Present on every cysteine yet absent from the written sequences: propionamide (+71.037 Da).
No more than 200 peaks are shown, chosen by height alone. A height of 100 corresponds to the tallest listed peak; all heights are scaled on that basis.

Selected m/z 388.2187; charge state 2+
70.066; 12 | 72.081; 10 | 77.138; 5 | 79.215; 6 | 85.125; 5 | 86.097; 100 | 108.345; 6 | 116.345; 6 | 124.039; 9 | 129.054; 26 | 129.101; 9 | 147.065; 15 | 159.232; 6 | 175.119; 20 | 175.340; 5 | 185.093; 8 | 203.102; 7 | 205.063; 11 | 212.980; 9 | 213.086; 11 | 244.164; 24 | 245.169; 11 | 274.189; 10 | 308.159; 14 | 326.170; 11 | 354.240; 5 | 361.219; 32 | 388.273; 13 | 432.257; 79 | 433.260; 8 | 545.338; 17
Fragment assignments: 86.097 (Imm-L/I) | 432.257 (y_4) | 361.219 (y_3) | 175.119 (y_1) | 545.338 (y_5) | 213.086 (b_2-H2O) | 326.170 (b_3-H2O) | 274.189 (y_2) | 72.081 (Imm-V) | 433.260 (y_4 isotope) | 203.102 (a_2)
Potential peptides:
#1 ETIASVR	99%
PTMs: none | Mass error: -0.9 ppm | Matched intensity: 60% | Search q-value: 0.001 | Protein: DNA-directed RNA polymerase II subunit RPB4 (POLR2D, Q1JQ91) | Taxon: Bos taurus

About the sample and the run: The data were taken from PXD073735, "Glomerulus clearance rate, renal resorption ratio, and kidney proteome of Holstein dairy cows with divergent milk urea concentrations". Species of origin: Bos taurus. Digestion of the proteins employed trypsin. MS used: Q Exactive HF.